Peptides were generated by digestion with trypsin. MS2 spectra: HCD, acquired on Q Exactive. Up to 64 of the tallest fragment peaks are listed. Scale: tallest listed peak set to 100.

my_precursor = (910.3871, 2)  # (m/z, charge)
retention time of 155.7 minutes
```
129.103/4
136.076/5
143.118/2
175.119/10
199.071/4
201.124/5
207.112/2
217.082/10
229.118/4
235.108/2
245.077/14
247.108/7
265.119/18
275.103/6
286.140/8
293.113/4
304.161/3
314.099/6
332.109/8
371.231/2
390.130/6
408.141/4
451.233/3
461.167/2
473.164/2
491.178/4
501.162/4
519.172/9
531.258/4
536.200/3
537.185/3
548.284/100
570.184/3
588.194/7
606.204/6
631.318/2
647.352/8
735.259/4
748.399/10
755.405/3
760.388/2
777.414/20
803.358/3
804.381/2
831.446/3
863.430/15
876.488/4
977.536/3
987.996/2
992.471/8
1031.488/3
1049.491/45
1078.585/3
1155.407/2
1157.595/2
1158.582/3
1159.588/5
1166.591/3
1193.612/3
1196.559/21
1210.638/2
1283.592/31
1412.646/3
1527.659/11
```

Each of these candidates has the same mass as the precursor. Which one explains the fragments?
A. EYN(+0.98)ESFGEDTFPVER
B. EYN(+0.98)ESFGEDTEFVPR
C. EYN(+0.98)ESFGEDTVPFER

EYN(+0.98)ESFGEDTVPFER, choice C. Matched b and y ion counts: 14 for A, 13 for B and 16 for C.

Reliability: firm
Fragment ions: 548.284 = y4 | 1049.491 = y9 | 1283.592 = y11 | 1196.559 = y10 | 265.119 = a2 | 863.430 = y7 | 245.077 = int. N(+0.98)E | 1527.659 = y13 | 748.399 = y6 | 175.119 = y1 | 217.082 = int. ES | 519.172 = b4-H2O | 332.109 = int. N(+0.98)ES | 647.352 = y5 | 992.471 = y8 | 275.103 = b2-H2O | 390.130 = b3-H2O | 606.204 = b5-H2O | 314.099 = int. N(+0.98)ES-H2O | 136.076 = immonium Y | 201.124 = int. TV | 199.071 = int. ES-H2O | 293.113 = b2 | 408.141 = b3 | 531.258 = y4-NH3 | 537.185 = b4 | 304.161 = y2 | 451.233 = y3 | 1412.646 = y12 | 1031.488 = y9-H2O | 1155.407 = b10-H2O | 207.112 = int. SF-CO | 235.108 = int. SF